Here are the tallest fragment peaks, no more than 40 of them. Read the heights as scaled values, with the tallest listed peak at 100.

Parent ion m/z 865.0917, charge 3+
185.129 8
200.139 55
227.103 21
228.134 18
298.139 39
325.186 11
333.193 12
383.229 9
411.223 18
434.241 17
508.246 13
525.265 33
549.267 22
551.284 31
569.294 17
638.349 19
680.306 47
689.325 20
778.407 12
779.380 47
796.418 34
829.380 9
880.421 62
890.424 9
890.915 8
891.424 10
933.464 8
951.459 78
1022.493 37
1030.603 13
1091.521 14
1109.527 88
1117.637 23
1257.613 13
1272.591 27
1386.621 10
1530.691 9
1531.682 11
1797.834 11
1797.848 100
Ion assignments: 185.129 (int AL) | 200.139 (a2) | 227.103 (int PE) | 228.134 (b2) | 298.139 (int PEA) | 325.186 (b3) | 333.193 (y2) | 411.223 (int LPEA) | 434.241 (y3) | 525.265 (b5) | 549.267 (y4) | 569.294 (int PEALGT) | 638.349 (b6) | 680.306 (y5) | 778.407 (b8-18) | 779.380 (y6) | 796.418 (b8) | 880.421 (y7) | 890.424 (y17-18^2) | 890.915 (y17-17^2) | 891.424 (y17-17^2 iso1) | 933.464 (b10-17) | 951.459 (y8) | 1022.493 (y9) | 1091.521 (y10-18) | 1109.527 (y10) | 1272.591 (y11) | 1386.621 (y12) | 1530.691 (y14) | 1531.682 (y14 iso1) | 1797.848 (y17)
Matches:
  NLPEALGTPGIGSNYSAATVMDTWK	confident, 99%
Error: +0.1 ppm; Observed mass: 2592.253 Da

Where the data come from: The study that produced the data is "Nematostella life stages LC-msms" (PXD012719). organism=Nematostella vectensis. Proteolysis: trypsin. Acquired on Q Exactive. Processing: isotope clusters collapsed and converted to charge 1; other peaks left as measured.